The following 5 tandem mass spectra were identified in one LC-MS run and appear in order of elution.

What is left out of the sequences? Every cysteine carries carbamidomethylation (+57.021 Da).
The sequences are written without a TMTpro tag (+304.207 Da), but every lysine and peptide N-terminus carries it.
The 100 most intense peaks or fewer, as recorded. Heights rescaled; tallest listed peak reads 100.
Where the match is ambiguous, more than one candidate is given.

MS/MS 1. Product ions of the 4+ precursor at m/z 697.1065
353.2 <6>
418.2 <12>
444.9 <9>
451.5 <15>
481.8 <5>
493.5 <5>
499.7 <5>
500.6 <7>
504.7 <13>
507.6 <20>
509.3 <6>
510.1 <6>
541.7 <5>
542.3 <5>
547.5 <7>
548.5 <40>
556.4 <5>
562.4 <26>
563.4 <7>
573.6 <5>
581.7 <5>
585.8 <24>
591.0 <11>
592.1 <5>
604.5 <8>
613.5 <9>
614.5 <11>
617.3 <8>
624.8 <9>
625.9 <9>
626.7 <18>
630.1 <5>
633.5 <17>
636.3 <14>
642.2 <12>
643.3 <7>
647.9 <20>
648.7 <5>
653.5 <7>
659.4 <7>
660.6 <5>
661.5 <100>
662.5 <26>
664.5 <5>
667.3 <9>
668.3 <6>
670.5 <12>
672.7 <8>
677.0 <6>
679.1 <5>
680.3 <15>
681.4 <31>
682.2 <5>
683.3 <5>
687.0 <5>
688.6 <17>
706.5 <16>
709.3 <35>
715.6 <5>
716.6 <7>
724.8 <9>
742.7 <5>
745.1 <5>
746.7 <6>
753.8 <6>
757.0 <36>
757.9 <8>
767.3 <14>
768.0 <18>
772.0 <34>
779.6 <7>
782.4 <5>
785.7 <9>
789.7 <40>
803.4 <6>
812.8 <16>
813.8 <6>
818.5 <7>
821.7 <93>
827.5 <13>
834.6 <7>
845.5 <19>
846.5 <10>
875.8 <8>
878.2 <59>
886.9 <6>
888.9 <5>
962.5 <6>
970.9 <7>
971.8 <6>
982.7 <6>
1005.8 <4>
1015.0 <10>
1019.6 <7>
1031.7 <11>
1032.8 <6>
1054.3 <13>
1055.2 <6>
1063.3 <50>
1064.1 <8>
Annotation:
451.5,y1
614.5,y2
444.9,y4++
591.0,y6++
626.7,y7++
757.0,y9++
821.7,y10++
878.2,y11++
1063.3,y14++
709.3,y14+++
562.4,b2
661.5,b3
845.5,b5
1031.7,b6
768.0,b10++
827.5,b5-H2O
633.5,a3
563.4,b2 iso1
662.5,b3 iso1
846.5,b5 iso1
1032.8,b6 iso1
Call: QEVPSWLENM(+15.99)AYEHHYK
How sure: confident, 99%
Modified residues: oxidation on M10
Molecular formula: C114[13C]14H187N27[15N]4O36S
Theoretical neutral mass: 2784.3827 Da
Mass error: +5.1 ppm
Neutral mass: 2784.397 Da

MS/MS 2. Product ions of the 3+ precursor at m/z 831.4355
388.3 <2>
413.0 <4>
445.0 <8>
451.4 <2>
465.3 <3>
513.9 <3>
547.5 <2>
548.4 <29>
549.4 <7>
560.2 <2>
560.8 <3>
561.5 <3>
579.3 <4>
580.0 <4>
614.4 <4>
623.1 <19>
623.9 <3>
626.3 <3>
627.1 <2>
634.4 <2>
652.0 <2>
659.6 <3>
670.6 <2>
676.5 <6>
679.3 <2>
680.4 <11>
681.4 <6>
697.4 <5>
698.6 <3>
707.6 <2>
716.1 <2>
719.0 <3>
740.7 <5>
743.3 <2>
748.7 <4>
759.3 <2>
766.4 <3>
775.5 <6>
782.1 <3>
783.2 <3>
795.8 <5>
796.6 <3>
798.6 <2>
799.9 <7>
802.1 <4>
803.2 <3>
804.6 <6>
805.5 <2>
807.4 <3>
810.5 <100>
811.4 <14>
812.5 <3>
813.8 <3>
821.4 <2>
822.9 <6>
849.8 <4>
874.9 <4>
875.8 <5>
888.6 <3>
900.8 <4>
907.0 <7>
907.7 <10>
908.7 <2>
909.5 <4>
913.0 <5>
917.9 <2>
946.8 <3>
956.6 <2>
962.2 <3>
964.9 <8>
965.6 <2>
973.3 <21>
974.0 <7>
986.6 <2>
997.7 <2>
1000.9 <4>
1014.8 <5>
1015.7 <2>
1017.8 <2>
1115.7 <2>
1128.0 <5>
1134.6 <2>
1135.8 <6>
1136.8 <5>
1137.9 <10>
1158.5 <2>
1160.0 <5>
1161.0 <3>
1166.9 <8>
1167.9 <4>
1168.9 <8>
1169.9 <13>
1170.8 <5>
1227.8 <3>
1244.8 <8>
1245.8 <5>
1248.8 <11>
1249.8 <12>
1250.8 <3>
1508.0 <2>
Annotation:
451.4,y1
548.4,y2
804.6,y4
1244.8,y8
623.1,y8++
465.3,b1
775.5,b5
888.6,b6
1135.8,b8
1248.8,b9
973.3,b15++
659.6,y3-NH3
549.4,y2 iso1
805.5,y4 iso1
1136.8,b8 iso1
1245.8,y8 iso1
Call: CPGGVLSCIPDNNQQPK
How sure: confident, 99%
Modified residues: only the fixed ones
Molecular formula: C93[13C]14H176N26[15N]4O33S2
Theoretical neutral mass: 2491.2809 Da
Mass error: +1.5 ppm
Neutral mass: 2491.285 Da

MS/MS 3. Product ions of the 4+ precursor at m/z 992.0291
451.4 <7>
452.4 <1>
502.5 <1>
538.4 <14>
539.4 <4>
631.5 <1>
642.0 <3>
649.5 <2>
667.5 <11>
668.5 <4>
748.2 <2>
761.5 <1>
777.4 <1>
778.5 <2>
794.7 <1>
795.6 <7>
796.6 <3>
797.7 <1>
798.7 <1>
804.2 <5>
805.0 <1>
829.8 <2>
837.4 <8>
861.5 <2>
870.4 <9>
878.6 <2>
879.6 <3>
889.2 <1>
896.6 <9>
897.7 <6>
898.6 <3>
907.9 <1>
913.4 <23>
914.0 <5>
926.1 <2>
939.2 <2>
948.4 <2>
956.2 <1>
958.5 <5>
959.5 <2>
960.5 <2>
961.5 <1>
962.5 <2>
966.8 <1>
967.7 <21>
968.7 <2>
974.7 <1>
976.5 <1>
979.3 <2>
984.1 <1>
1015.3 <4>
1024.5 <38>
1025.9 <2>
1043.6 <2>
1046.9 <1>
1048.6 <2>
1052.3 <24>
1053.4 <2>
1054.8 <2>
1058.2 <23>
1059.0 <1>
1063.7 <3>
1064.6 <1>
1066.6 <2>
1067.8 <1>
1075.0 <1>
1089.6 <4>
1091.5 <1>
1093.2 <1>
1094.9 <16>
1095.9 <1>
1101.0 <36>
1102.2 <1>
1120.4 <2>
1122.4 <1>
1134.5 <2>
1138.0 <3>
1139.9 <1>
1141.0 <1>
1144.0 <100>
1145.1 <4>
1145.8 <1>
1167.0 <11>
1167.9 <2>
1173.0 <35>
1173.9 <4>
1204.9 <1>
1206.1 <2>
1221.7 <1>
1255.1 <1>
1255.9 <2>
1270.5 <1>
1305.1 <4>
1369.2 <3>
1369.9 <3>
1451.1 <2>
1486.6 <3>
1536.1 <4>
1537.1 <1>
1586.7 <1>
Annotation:
451.4,y1
538.4,y2
667.5,y3
795.6,y4
896.6,y5
1066.6,y7
642.0,b6++
649.5,y3-H2O
778.5,y4-NH3
1048.6,y7-H2O
452.4,y1 iso1
539.4,y2 iso1
668.5,y3 iso1
796.6,y4 iso1
897.7,y5 iso1
1067.8,y7 iso1
Call: EPGKFDLVYHNENGAEVVEYAVTQESK
How sure: confident, 98%
Modified residues: only the fixed ones
Molecular formula: C159[13C]21H277N37[15N]6O56
Theoretical neutral mass: 3964.0676 Da
Mass error: +5.0 ppm
Neutral mass: 3964.087 Da

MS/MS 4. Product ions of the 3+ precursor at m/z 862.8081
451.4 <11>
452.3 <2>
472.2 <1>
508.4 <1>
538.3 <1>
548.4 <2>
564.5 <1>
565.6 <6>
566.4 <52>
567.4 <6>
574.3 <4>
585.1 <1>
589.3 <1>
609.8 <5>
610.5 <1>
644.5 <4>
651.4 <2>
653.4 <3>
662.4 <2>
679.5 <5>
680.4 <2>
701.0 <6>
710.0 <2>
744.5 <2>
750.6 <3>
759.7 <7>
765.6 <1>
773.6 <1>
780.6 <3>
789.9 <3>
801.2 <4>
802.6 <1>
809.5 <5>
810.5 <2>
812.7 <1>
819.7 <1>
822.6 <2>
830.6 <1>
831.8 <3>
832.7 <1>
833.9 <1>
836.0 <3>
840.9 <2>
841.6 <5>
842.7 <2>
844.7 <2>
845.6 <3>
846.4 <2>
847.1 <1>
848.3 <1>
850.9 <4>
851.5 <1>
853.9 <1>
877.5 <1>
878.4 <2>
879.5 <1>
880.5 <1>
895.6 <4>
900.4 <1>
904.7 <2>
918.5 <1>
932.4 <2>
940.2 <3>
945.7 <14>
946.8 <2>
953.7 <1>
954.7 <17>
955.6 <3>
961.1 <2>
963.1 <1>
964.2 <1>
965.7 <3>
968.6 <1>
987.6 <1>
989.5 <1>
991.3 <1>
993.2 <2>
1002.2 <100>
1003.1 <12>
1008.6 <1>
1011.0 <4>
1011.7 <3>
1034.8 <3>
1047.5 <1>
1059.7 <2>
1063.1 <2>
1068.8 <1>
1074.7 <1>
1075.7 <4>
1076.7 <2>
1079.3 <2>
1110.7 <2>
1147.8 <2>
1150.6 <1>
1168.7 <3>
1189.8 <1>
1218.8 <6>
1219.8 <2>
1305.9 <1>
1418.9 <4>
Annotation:
451.4,y1
566.4,y2
679.5,y3
780.6,y4
895.6,y5
1168.7,y7
565.6,b2
809.5,b4
1218.8,b8
653.4,b9++
1418.9,b10
710.0,b10++
954.7,b14++
644.5,b9-H2O++
701.0,b10-H2O++
1002.2,b15-H2O++
945.7,b14-H2O++ or y14-NH3++
452.3,y1 iso1
567.4,y2 iso1
810.5,b4 iso1
1219.8,b8 iso1
Call: LFDEPQLASLCLDTIDK
How sure: confident, 99%
Modified residues: only the fixed ones
Molecular formula: C103[13C]14H190N22[15N]4O36S
Theoretical neutral mass: 2585.3908 Da
Mass error: +4.5 ppm
Neutral mass: 2585.402 Da

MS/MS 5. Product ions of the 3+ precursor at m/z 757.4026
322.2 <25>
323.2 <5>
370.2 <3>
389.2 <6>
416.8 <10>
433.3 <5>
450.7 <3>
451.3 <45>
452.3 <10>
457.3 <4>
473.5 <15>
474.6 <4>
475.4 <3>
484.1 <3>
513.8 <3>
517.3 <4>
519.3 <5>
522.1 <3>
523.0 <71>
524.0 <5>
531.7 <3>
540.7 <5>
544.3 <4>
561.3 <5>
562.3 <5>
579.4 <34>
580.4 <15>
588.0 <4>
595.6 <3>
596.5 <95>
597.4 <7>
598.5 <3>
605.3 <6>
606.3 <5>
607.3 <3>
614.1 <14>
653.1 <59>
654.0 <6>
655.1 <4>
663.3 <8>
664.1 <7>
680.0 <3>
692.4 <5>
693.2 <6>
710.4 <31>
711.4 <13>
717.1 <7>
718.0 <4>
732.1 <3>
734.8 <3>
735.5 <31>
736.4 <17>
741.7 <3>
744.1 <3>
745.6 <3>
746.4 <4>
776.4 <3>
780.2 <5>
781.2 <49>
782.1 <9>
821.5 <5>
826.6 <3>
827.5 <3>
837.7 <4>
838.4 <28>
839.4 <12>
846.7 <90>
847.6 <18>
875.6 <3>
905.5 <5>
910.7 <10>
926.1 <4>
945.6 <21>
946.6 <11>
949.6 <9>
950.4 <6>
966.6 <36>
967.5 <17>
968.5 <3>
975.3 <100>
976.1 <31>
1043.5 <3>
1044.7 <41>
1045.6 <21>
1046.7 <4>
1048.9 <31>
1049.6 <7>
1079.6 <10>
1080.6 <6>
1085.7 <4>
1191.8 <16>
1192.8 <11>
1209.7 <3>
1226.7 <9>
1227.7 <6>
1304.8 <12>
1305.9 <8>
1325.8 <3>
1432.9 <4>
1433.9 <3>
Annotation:
322.2,y2
451.3,y3
579.4,y4
710.4,y5
838.4,y6
966.6,y7
1079.6,y8
1226.7,y9
614.1,y9++
1325.8,y10
926.1,y15++
519.3,b2
735.5,b4
416.8,b5++
945.6,b6
473.5,b6++
1044.7,b7
523.0,b7++
1191.8,b8
596.5,b8++
1304.8,b9
653.1,b9++
1432.9,b10
717.1,b10++
781.2,b11++
846.7,b12++
910.7,b13++
975.3,b14++
1048.9,b15++
433.3,y3-H2O
692.4,y5-H2O
821.5,y6-NH3
949.6,y7-NH3
1209.7,y9-NH3
452.3,y3 iso1
580.4,y4 iso1
711.4,y5 iso1
736.4,b4 iso1
839.4,y6 iso1
946.6,b6 iso1
950.4,y7-NH3 iso1
967.5,y7 iso1
1045.6,b7 iso1
1080.6,y8 iso1
1192.8,b8 iso1
1227.7,y9 iso1
1305.9,b9 iso1
1433.9,b10 iso1
Call: DVSEPIVFLQQMQEFR
How sure: confident, 99%
Modified residues: only the fixed ones
Molecular formula: C96[13C]7H161N23[15N]2O30S
Theoretical neutral mass: 2269.1737 Da
Mass error: +5.4 ppm
Neutral mass: 2269.186 Da

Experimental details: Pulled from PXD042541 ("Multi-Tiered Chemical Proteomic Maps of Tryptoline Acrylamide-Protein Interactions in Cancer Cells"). Sample from Homo sapiens. Conditions of this sample: strain: Ramos; material: cells. Proteolytic enzyme: trypsin. Fragmentation by CID. MS2 resolution: low (0.5 m/z tolerance).